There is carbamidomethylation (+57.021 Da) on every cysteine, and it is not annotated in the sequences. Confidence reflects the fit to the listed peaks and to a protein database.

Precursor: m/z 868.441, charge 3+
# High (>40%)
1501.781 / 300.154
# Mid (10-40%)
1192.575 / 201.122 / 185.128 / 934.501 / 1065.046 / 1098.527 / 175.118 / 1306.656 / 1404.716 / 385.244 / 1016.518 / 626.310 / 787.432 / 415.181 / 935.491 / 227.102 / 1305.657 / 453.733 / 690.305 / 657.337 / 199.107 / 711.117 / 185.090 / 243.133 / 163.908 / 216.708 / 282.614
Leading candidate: IADIPESTM(+15.99)KPVIEEFQIELER
How sure: fairly high
Modified residues: oxidation on M9; Molecular formula: C115H187N27O39S; Explained intensity: 66%; Cleavages seen: 9 of 21; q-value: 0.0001; Protein match: Phospholipid/glycerol acyltransferase (Fjoh_0833, A5FLQ1); Location: 572-593
Annotation: 175.118 [y1], 787.432 [y6], 934.501 [y7], 1192.575 [y9], 1305.657 [y10], 1404.716 [y11], 1501.781 [y12], 185.128 [b2], 300.154 [b3], 199.107 [int(PE-CO)], 227.102 [int(PE)], 243.133 [int(IE)], 415.181 [int(PEST)], 690.305 [int(PESTM(+15.99)K)], 1306.656 [y10 isotope]

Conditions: Sample organism: Flavobacterium johnsoniae UW101. Conditions of this sample: strain: UW101; material: soluble fraction; extract: SDS-PAGE gel bands, trypsin digest. The proteins were cleaved with trypsin. Mass spectrometer: Orbitrap Fusion Lumos.